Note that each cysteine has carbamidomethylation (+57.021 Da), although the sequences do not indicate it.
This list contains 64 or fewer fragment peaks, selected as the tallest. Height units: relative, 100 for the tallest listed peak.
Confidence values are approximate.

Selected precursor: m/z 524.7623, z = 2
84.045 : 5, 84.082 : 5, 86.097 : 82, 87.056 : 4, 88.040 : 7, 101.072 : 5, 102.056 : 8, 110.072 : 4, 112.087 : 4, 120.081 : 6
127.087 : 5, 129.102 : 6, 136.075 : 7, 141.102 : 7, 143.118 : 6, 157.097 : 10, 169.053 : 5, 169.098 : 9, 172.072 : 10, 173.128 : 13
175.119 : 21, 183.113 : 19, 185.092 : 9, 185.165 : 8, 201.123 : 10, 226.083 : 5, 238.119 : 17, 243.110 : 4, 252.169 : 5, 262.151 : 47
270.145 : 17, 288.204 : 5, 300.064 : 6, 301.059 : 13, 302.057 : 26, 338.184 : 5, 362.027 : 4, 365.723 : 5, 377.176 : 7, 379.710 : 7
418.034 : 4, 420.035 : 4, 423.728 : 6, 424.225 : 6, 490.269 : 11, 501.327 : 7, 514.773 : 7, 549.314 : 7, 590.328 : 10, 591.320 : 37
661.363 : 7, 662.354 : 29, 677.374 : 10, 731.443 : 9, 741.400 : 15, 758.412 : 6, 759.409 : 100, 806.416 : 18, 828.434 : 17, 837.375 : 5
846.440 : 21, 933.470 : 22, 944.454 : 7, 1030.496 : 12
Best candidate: NGAEQNFLR 0.99
Mods: none; Chemical formula: C44H69N15O15; Theoretical neutral mass: 1047.5098 Da; Intensity explained: 23%; Cleavages seen: 6 of 8; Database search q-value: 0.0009; Observed mass: 1047.510 Da; Order not shown by the fragments: N1-G2, N6-F7
Fragment matches:
84.045 : 5 E-H2O immonium, 84.082 : 5 n/a, 86.097 : 82 L/I immonium, 87.056 : 4 a1, 88.040 : 7 n/a, 101.072 : 5 Q immonium, 102.056 : 8 E immonium, 110.072 : 4 n/a, 112.087 : 4 R-NH3 immonium, 120.081 : 6 F immonium
127.087 : 5 n/a, 129.102 : 6 n/a, 136.075 : 7 n/a, 141.102 : 7 n/a, 143.118 : 6 n/a, 157.097 : 10 n/a, 169.053 : 5 n/a, 169.098 : 9 n/a, 172.072 : 10 b2, 173.128 : 13 n/a
175.119 : 21 y1, 183.113 : 19 n/a, 185.092 : 9 n/a, 185.165 : 8 n/a, 201.123 : 10 n/a, 226.083 : 5 b3-NH3, 238.119 : 17 n/a, 243.110 : 4 b3, 252.169 : 5 n/a, 262.151 : 47 n/a
270.145 : 17 n/a, 288.204 : 5 y2, 300.064 : 6 n/a, 301.059 : 13 n/a, 302.057 : 26 n/a, 338.184 : 5 n/a, 362.027 : 4 n/a, 365.723 : 5 n/a, 377.176 : 7 n/a, 379.710 : 7 n/a
418.034 : 4 n/a, 420.035 : 4 n/a, 423.728 : 6 n/a, 424.225 : 6 n/a, 490.269 : 11 n/a, 501.327 : 7 n/a, 514.773 : 7 n/a, 549.314 : 7 y4, 590.328 : 10 n/a, 591.320 : 37 n/a
661.363 : 7 n/a, 662.354 : 29 n/a, 677.374 : 10 y5, 731.443 : 9 n/a, 741.400 : 15 n/a, 758.412 : 6 n/a, 759.409 : 100 n/a, 806.416 : 18 y6, 828.434 : 17 n/a, 837.375 : 5 n/a
846.440 : 21 n/a, 933.470 : 22 n/a, 944.454 : 7 n/a, 1030.496 : 12 n/a

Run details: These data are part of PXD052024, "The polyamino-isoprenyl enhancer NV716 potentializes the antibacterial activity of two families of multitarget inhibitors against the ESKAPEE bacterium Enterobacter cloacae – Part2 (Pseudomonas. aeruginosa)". Source species: Pseudomonas aeruginosa BWHPSA046. Conditions of this sample: strain: PAO1; material: total cell lysate; extract: streptavidin enrichment of desthiobiotin-clicked proteins. enzyme=trypsin. Acquisition was done on Q Exactive Plus. Where isotope peaks gave a fragment's charge, it was converted to its singly charged m/z.